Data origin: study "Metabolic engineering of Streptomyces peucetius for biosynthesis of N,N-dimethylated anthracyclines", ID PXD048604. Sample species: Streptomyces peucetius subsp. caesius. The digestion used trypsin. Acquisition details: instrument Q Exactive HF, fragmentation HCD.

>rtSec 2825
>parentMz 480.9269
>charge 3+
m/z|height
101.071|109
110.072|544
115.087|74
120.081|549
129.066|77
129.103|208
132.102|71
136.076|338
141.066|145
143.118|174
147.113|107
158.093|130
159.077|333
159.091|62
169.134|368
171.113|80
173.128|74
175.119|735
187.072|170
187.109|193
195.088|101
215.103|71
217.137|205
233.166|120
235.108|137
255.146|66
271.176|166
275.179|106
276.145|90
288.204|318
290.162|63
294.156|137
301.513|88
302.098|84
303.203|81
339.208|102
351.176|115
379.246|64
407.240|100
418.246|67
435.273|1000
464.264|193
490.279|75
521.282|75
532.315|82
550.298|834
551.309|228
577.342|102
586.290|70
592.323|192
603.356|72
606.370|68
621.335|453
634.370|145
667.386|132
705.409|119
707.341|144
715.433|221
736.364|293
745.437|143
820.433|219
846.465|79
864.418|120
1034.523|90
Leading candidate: LGVHGLGADADFLR [70%] / IGVHGLGADADFLR [25%]
The I/L forms fit the peaks equally well.
Measured neutral mass: 1439.759 Da
Fragment annotation (top candidate):
101.07  internal GA-CO
110.07  immonium H
120.08  immonium F
129.07  internal GA
143.12  a2
158.09  y1-NH3
159.08  internal AD-CO
171.11  b2
175.12  y1
187.07  internal AD
195.09  internal HG
271.18  y2-NH3
288.20  y2
294.16  internal GVH
302.10  internal DAD
351.18  internal GVHG
379.25  a4
407.24  b4
418.25  y3-NH3
435.27  y3
464.26  b5
550.30  y4
577.34  b6
586.29  y11++
606.37  a7
621.34  y5
634.37  b7
705.41  b8
736.36  y6
820.43  b9
864.42  y8
1034.52  y10